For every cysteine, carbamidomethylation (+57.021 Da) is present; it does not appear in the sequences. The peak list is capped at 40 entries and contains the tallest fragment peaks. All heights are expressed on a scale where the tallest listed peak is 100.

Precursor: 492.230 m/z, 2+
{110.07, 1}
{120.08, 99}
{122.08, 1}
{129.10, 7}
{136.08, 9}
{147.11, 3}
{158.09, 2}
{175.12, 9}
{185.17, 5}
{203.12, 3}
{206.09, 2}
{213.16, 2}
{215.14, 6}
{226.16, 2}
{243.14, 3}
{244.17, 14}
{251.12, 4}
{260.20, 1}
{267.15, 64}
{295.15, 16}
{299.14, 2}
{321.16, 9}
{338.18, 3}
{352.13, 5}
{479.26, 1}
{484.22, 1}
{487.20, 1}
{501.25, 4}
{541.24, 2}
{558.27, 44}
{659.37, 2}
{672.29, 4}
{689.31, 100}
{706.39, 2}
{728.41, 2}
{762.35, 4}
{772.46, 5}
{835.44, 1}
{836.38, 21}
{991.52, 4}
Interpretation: FFMGYYR 99%
Bond coverage: 6 of 6; Precursor neutral mass: 982.445 Da; Residues whose order the peaks leave open: none
Annotated peaks:
175.12  y1
338.18  y2
501.25  y3
558.27  y4
689.31  y5
836.38  y6
295.15  b2
158.09  y1-NH3
321.16  y2-NH3
484.22  y3-NH3
541.24  y4-NH3
672.29  y5-NH3
267.15  a2
352.13  internal MGY
120.08  imm(F)
136.08  imm(Y)

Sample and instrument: Organism of origin: Homo sapiens. Spectra were acquired by HCD fragmentation.